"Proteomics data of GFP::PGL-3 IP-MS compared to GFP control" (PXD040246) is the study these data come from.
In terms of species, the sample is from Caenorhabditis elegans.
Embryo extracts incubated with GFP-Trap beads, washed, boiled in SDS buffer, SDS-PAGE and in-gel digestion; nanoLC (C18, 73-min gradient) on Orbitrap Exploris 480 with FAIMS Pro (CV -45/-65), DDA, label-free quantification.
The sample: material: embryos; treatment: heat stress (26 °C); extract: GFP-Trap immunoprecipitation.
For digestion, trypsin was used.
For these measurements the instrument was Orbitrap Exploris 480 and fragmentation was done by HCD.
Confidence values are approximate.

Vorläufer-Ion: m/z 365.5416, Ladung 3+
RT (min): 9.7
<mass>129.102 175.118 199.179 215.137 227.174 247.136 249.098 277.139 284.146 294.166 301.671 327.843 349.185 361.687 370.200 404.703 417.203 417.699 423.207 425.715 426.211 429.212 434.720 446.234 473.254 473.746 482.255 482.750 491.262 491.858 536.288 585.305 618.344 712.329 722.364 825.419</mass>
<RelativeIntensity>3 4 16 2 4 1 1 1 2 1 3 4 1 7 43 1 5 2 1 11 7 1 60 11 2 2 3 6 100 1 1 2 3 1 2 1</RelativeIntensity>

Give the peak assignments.
175.12 y1 +R
349.19 y3 +SS
446.23 y4 +P
301.67 y5++ +R
370.20 y6++ +H
247.14 y6+++
434.72 y7++ +E
491.26 y8++ +L
327.84 y8+++
227.17 b2 +IL
585.31 y5-NH3
722.36 y6-NH3
361.69 y6-NH3++
425.72 y7-H2O++
426.21 y7-NH3++
482.26 y8-H2O++
482.75 y8-NH3++
199.18 a2
294.17 internal HR
423.21 internal EHR
536.29 internal LEHR

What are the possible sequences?
ILEHRPSSR
Certainty: near certain
Alternative assignments: -